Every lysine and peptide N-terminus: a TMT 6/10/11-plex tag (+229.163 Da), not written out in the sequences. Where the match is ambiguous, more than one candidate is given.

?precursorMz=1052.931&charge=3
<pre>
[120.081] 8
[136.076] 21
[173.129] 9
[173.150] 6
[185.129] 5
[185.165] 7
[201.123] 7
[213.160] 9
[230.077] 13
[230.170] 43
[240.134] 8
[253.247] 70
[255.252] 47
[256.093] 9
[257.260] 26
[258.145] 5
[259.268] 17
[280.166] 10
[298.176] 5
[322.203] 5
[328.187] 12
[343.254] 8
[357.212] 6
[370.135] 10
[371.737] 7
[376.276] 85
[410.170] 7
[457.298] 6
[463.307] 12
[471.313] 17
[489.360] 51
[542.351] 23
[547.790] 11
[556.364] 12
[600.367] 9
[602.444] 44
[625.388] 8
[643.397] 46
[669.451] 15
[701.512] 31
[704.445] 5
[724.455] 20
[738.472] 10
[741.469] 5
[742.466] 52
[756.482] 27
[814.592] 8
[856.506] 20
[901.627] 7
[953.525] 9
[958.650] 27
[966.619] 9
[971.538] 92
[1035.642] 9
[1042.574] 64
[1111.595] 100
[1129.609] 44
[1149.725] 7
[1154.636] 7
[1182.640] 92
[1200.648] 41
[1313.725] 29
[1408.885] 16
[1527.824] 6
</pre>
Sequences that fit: {"LQATVNDASALVDMYYTIGSLVLIK": 0.99}
Formula: C138[13C]8H240N30[15N]2O42S
Theoretical neutral mass: 3155.7558 Da
Bonds covered: 19 of 24
Peaks accounted for:
  136.076 imm. Y
  173.129 internal TV-CO
  185.129 internal AL
  185.165 internal LV-CO
  201.123 internal TV
  213.160 internal LV
  230.077 internal ND
  230.170 tag ion
  240.134 internal IGS-H2O
  258.145 internal IGS
  328.187 internal LVD
  343.254 b1+
  357.212 internal GSLV
  376.276 y1+
  471.313 b2+
  489.360 y2+
  542.351 b3+
  602.444 y3+
  625.388 b4-H2O+
  643.397 b4+
  701.512 y4+
  724.455 b5-H2O+
  742.466 b5+
  814.592 y5+
  856.506 b6+
  901.627 y6+
  953.525 b7-H2O+
  958.650 y7+
  971.538 b7+
  1042.574 b8+
  1111.595 b9-H2O+
  1129.609 b9+
  1182.640 b10-H2O+
  1200.648 b10+
  1313.725 b11+
  1527.824 b13+
Another precursor seems to contribute: NIVLSPLSLQLVLSIIAAGSEGPTQQQLLEFLHSK, 4+, precursor 1051.37. Ions: b2+ 457.298, y2+ 463.307, b3+ 556.364, y3+ 600.367, b4+ 669.451, b5+ 756.482, b7+ 966.619

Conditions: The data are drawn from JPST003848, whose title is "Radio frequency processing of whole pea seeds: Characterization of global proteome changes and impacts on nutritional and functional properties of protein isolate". The sample comes from Lathyrus oleraceus subsp. oleraceus. Proteolysis: trypsin. Which instrument? Q Exactive.